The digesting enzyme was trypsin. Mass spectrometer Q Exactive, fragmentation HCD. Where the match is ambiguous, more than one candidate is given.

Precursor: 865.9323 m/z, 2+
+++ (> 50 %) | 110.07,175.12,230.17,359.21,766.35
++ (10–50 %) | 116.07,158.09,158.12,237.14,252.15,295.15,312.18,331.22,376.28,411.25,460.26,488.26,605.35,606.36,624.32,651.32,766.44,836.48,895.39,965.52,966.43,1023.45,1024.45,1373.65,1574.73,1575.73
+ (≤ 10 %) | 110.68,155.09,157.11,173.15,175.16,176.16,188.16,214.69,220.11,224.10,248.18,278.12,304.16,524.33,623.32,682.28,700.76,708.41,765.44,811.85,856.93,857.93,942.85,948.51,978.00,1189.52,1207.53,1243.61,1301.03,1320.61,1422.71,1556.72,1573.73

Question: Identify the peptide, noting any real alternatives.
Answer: {"[+229.1629]-Q[+0.9840]EYDEAGPSIVHR": 0.99}

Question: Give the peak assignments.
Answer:
175.12	y1
312.18	y2
411.25	y3
524.33	y4
708.41	y6
765.44	y7
836.48	y8
965.52	y9
1243.61	y11
359.21	b1
488.26	b2
651.32	b3
766.35	b4
895.39	b5
966.43	b6
1023.45	b7
1207.53	b9
1320.61	b10
157.11	y1-H2O
158.09	y1-NH3
295.15	y2-NH3
1189.52	b9-H2O
331.22	a1
460.26	a2
623.32	a3
856.93	prec-H2O^2
237.14	int(VH)
110.07	immonium H
230.17	intact tag

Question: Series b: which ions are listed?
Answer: b1, b2, b3, b4, b5, b6, b7, b9 and b10.